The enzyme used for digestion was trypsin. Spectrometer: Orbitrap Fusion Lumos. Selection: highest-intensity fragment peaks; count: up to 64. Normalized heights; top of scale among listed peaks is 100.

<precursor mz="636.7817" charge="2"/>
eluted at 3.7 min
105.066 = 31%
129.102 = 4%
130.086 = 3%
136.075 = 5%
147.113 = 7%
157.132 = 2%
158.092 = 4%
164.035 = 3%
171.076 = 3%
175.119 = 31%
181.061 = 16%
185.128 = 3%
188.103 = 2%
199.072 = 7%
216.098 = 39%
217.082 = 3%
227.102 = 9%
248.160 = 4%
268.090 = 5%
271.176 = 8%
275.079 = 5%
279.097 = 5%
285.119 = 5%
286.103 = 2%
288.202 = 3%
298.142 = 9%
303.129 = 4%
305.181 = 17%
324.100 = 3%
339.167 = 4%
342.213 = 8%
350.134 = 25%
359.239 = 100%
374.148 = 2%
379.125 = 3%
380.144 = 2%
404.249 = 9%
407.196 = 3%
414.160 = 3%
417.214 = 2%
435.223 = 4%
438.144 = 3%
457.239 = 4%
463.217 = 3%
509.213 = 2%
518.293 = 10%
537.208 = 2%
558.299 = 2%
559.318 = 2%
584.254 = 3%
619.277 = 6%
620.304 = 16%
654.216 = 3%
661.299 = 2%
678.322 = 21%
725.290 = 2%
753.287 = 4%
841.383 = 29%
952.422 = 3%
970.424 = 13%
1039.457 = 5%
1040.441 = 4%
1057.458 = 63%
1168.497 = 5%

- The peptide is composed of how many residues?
  It contains 11 residues.

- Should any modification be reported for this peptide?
  Yes, this peptide has carbamidomethylation on C6.

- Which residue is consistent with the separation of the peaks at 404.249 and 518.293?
  Observed 114.044, residue mass 114.043, matched to asparagine (N).

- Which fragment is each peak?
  {"147.11": "y1", "248.16": "y2", "305.18": "y3", "404.25": "y4", "518.29": "y5", "678.32": "y6", "841.38": "y7", "970.42": "y8", "1057.46": "y9", "216.10": "b2", "303.13": "b3", "129.10": "y1-H2O", "130.09": "y1-NH3", "661.30": "y6-NH3", "952.42": "y8-H2O", "1039.46": "y9-H2O", "1040.44": "y9-NH3", "1168.50": "y10-NH3", "584.25": "y10-H2O++", "199.07": "b2-NH3", "285.12": "b3-H2O", "286.10": "b3-NH3", "414.16": "b4-H2O", "188.10": "a2", "217.08": "internal SE", "275.08": "internal C(+57.02)N", "324.10": "internal YC(+57.02)", "374.15": "internal C(+57.02)NV", "380.14": "internal SEY", "438.14": "internal YC(+57.02)N", "537.21": "internal YC(+57.02)NV", "136.08": "Imm-Y"}

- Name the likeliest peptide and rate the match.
  SQSEYC(+57.02)NVGTK 0.99

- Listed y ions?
  y1, y2, y3, y4, y5, y6, y7, y8 and y9.

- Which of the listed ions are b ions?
  b2 and b3.

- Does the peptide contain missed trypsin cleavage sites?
  Count: 0.

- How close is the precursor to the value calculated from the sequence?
  The deviation from the calculated m/z of 636.7799 is +2.9 ppm.